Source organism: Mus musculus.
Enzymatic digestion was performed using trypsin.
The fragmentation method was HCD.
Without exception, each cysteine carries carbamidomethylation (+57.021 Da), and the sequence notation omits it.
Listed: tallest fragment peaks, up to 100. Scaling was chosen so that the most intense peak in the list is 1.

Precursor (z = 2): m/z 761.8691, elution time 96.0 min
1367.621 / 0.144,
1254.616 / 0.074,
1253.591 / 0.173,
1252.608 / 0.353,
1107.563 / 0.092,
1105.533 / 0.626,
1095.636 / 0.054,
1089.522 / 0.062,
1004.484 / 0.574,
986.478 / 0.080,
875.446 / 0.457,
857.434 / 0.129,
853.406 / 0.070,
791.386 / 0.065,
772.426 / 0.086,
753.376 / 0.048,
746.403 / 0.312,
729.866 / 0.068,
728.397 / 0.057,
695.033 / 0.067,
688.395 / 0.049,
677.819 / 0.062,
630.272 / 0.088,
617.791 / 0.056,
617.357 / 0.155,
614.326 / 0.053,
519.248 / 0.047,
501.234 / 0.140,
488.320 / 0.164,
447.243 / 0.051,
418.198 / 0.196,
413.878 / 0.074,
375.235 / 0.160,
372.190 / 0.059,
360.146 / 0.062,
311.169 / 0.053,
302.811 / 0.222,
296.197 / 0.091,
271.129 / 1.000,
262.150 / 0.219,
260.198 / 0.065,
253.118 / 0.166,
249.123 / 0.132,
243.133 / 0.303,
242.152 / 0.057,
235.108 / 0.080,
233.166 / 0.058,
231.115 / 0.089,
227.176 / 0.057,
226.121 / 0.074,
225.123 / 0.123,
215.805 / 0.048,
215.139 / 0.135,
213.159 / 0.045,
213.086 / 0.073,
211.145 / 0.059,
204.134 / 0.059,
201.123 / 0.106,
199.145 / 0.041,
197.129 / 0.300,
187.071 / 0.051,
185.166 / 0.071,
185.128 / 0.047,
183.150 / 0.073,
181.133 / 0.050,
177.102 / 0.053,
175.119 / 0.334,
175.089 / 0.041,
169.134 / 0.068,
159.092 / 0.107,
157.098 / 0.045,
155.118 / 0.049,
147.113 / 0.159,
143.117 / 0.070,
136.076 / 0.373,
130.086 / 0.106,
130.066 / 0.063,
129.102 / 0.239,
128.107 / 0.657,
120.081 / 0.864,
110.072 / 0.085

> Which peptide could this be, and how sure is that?
[Acetyl]-LDFTEEEELLSR - 90%

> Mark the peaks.
271.129 (b2) | 120.081 (F immonium) | 128.107 (a1) | 1105.533 (y9) | 1004.484 (y8) | 875.446 (y7) | 1252.608 (y10) | 175.119 (y1) | 746.403 (y6) | 243.133 (a2) | 262.150 (y2) | 418.198 (b3) | 253.118 (b2-H2O) | 488.320 (y4) | 375.235 (y3) | 617.357 (y5) | 1367.621 (y11) | 501.234 (b4-H2O) | 249.123 (internal FT) | 857.434 (y7-H2O) | 201.123 (internal LS) | 231.115 (internal FT-H2O) | 630.272 (b5-H2O) | 986.478 (y8-H2O) | 728.397 (y6-H2O) | 227.176 (internal LL) | 617.791 (y10-H2O^2) | 519.248 (b4)

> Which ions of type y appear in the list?
y1, y2, y3, y4, y5, y6, y7, y8, y9, y10 and y11.

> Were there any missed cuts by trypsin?
There are none.